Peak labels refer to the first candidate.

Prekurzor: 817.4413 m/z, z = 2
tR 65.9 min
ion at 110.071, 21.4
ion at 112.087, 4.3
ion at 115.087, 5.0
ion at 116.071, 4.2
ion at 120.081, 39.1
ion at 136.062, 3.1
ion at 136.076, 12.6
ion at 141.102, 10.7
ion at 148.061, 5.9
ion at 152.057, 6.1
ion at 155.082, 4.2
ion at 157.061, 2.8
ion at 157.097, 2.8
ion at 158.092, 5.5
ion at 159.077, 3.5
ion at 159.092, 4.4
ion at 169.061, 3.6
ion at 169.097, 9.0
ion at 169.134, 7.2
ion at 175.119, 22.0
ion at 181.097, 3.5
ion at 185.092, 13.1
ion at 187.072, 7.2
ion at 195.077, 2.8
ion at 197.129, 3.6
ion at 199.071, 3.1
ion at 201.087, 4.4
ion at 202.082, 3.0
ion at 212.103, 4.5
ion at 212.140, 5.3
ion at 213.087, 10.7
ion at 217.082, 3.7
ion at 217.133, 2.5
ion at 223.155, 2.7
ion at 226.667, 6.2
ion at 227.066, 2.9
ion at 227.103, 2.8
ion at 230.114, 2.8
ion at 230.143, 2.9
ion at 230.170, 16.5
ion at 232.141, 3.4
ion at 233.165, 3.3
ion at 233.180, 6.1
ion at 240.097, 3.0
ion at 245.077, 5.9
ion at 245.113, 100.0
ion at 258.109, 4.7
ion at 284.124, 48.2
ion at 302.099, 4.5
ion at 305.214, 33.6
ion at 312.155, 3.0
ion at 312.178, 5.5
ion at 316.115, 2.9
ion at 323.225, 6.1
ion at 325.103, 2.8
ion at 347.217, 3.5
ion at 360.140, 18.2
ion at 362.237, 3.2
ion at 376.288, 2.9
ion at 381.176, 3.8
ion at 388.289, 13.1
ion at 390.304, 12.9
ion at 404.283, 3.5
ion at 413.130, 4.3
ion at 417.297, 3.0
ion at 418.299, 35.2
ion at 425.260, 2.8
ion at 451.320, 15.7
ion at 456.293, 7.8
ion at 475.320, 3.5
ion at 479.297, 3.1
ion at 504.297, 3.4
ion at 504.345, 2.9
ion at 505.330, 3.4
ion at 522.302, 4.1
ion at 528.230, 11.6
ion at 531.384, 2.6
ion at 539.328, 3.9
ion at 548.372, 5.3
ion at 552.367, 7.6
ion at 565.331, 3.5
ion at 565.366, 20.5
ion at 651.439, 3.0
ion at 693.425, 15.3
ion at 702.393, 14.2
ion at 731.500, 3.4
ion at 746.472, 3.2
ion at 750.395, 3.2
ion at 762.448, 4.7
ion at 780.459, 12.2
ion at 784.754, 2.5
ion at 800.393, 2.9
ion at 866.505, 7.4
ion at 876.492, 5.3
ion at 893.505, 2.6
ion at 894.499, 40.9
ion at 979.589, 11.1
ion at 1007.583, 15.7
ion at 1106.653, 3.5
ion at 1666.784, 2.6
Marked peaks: y1 +E 148.061, y2 +P 245.113, y3 +D 360.140, y5 +PA 528.230, b1 +[+304.2071]-L 418.299, b2 +F 565.366, b3 +Q 693.425, b4 +S 780.459, b5 +N 894.499, b6 +L 1007.583, b7 +V 1106.653, y2-H2O 227.103, b4-H2O 762.448, b5-H2O 876.492, a1 390.304, a5 866.505, a6 979.589, int(PAD) 284.124, int(PADP) 381.176, F immonium 120.081, cleaved tag 305.214
Top candidate: [+304.2071]-LFQSNLVPADPE, probability 99%
PTMs: a TMTpro tag on the N-terminus | Molecular formula: C68[13C]7H117N15[15N]2O23 | Calculated monoisotopic mass: 1632.8684 Da | Backbone bonds with an ion: 10 of 11 | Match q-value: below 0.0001 | Organism: Homo sapiens | Precursor neutral mass: 1632.868 Da | Stretches of unproven order: P8-A9

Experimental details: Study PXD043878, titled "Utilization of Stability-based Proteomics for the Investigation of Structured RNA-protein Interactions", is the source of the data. This sample is of Homo sapiens origin. The sample: strain: LNCaP; material: nuclear lysate. The protease here was trypsin. The fragmentation method was HCD, and the measurements were made on Orbitrap Exploris 480.